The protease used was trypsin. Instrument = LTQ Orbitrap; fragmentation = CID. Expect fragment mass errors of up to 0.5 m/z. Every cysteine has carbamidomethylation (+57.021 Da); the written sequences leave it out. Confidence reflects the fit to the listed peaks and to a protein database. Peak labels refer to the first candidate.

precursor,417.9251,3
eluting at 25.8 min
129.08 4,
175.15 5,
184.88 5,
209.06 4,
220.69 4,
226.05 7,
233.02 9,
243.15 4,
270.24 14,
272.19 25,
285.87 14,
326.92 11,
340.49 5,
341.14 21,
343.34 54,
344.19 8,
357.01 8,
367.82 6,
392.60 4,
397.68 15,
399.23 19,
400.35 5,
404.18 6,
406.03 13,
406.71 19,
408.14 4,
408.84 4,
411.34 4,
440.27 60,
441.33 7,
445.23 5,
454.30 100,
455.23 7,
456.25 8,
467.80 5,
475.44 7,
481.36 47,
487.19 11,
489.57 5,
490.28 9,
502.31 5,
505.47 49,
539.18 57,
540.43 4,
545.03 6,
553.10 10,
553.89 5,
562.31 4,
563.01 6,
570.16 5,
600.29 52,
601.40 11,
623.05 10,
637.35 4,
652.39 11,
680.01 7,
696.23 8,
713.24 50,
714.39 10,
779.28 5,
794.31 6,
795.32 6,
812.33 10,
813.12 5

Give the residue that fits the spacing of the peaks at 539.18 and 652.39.
Here the gap is 113.21, a match for leucine or isoleucine (L/I) with its residue mass of 113.08.

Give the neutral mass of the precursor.
Neutral mass: 1250.753 Da; formula: (m/z − 1.00728) × 3.

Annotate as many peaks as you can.
440.27 = y4 | 539.18 = y5 | 600.29 = b5 | 713.24 = b6 | 505.47 = y9++ | 341.14 = y3 | 406.71 = b7++ | 397.68 = b7-H2O++ | 270.24 = y5++ | 652.39 = y6 | 487.19 = b4 | 601.40 = b5 isotope | 326.92 = y6++ | 812.33 = b7 | 553.10 = b10++ | 714.39 = b6 isotope | 357.01 = b6++ | 456.25 = b8++ | 441.33 = y4 isotope | 226.05 = b2-NH3 | 129.08 = y1-H2O | 243.15 = b2

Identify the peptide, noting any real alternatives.
NKPFLLVVGHK
Assignment confidence: confident
Competing matches: none

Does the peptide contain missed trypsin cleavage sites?
None.